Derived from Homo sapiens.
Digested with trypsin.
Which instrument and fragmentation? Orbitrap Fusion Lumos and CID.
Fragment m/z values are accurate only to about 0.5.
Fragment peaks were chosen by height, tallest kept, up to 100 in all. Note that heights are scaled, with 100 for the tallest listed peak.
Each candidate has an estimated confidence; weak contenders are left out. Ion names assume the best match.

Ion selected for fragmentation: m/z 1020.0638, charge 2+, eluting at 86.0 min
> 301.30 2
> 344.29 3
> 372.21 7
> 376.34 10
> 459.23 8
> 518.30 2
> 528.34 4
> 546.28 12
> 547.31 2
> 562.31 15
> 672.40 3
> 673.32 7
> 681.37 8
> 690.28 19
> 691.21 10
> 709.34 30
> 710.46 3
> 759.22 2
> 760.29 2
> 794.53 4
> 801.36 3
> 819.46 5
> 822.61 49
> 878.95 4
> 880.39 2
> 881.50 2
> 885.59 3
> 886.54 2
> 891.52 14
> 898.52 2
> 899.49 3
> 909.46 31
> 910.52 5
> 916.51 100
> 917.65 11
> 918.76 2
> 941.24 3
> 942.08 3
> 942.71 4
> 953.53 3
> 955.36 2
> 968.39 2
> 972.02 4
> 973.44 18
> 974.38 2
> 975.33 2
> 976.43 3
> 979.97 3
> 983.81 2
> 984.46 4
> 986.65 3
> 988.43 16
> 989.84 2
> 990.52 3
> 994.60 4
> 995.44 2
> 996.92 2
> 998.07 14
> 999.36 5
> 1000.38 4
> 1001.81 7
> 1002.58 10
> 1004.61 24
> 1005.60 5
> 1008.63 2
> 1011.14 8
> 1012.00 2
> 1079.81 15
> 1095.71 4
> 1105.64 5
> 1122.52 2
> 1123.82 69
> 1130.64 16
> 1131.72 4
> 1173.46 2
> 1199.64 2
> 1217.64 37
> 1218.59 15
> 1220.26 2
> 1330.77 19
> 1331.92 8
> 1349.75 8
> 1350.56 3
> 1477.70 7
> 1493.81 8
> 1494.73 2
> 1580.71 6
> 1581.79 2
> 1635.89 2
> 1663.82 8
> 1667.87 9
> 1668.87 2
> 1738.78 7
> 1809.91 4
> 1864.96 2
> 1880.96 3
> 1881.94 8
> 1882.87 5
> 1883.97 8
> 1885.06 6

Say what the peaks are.
* 916.51 = y(5)
* 822.61 = b(6)
* 1217.64 = y(8)
* 909.46 = b(7)
* 709.34 = b(5)
* 1004.61 = b(8)-H2O
* 1330.77 = y(9)
* 690.28 = y(3)
* 1130.64 = y(7)
* 562.31 = y(2)
* 1218.59 = y(8) isotope
* 891.52 = b(7)-H2O
* 546.28 = b(4)
* 917.65 = y(5) isotope
* 376.34 = y(1)
* 691.21 = y(3) isotope
* 1667.87 = y(12)
* 1349.75 = b(11)
* 681.37 = a(5)
* 1331.92 = y(9) isotope
* 1493.81 = y(10)
* 459.23 = b(3)
* 1011.14 = p-H2O++
* 1663.82 = b(13)
* 372.21 = b(2)
* 1477.70 = b(12)
* 673.32 = y(3)-NH3
* 1005.60 = b(8)-H2O isotope
* 1105.64 = b(9)-H2O
* 819.46 = y(4)
* 910.52 = b(7) isotope
* 528.34 = b(4)-H2O
* 1095.71 = a(9)
* 794.53 = a(6)
* 994.60 = a(8)
* 1131.72 = y(7) isotope
* 710.46 = b(5) isotope
* 672.40 = y(3)-H2O
* 801.36 = y(4)-H2O
* 899.49 = y(5)-NH3
* 344.29 = a(2)
* 1350.56 = b(11) isotope
* 518.30 = a(4)
* 898.52 = y(5)-H2O
* 301.30 = b(1)
* 881.50 = a(7)
* 1494.73 = y(10) isotope
* 1199.64 = y(8)-H2O
* 1668.87 = y(12) isotope
* 547.31 = b(4) isotope

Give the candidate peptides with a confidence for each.
[TMT6plex]-AASSYLSLTPEQWK[TMT6plex], 0.99

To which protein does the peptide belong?
Immunoglobulin lambda-1 light chain (P0DOX8), residues 177 to 190; the same sequence is also encoded elsewhere (other genes: 6).